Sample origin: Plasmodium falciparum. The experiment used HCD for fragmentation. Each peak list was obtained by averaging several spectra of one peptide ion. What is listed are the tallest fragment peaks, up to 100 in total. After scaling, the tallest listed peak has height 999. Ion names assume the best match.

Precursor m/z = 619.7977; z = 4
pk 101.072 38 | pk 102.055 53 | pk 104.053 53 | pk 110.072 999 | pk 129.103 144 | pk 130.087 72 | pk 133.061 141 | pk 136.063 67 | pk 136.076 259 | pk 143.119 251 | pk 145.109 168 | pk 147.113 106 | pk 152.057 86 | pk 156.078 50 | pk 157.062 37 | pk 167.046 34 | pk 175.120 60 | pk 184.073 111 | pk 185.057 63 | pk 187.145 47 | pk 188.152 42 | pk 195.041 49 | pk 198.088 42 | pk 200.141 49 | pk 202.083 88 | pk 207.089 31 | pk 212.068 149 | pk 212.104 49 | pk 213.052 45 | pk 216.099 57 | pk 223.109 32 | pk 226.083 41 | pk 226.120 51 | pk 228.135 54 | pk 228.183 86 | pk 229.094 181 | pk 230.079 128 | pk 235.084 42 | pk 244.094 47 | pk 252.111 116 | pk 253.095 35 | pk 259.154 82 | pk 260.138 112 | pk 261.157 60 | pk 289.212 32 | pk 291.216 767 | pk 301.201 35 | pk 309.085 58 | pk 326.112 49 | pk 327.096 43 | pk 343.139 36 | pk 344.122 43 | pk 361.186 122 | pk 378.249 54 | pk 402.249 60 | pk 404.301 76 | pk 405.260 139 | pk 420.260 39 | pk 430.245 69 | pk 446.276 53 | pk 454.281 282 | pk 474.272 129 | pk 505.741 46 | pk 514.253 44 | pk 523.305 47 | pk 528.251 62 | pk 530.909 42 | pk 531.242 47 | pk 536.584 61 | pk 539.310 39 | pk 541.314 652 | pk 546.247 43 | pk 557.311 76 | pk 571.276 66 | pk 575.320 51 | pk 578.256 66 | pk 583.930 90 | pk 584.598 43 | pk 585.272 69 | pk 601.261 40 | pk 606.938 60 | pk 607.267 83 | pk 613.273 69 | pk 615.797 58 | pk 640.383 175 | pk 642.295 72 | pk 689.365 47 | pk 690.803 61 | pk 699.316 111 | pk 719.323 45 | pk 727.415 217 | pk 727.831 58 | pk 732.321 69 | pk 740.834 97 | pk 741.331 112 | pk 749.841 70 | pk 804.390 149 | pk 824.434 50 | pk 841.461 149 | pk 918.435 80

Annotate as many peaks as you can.
291.216: y1; 454.281: y2; 541.314: y3; 640.383: y4; 727.415: y5; 841.461: y6; 260.138: b1; 361.186: b2; 474.272: b3; 575.320: b4; 689.365: b5; 804.390: b6; 918.435: b7; 528.251: b8^2+; 585.272: b9^2+; 642.295: b10^2+; 699.316: b11^2+; 749.841: b12^2+; 583.930: b14^3+; 523.305: y3-18; 824.434: y6-17; 557.311: b4-18; 690.803: b11-17^2+; 740.834: b12-18^2+; 741.331: b12-17^2+; 446.276: a3; 184.073: int(NS-18); 198.088: int(TN-18); 202.083: int(NS); 216.099: int(TN); 229.094: int(NN); 230.079: int(ND); 252.111: int(NH); 343.139: int(NNN); 344.122: int(NDN); 110.072: imm H; 136.076: imm Y; 145.109: whole tag

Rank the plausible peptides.
(+144.10)-DTITNDNHNNNTHNSVSYK(+144.10)
Est. probability: 0.99

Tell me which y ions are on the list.
y1, y2, y3, y4, y5 and y6.

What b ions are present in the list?
b1, b2, b3, b4, b5, b6, b7, b8, b9, b10, b11, b12 and b14.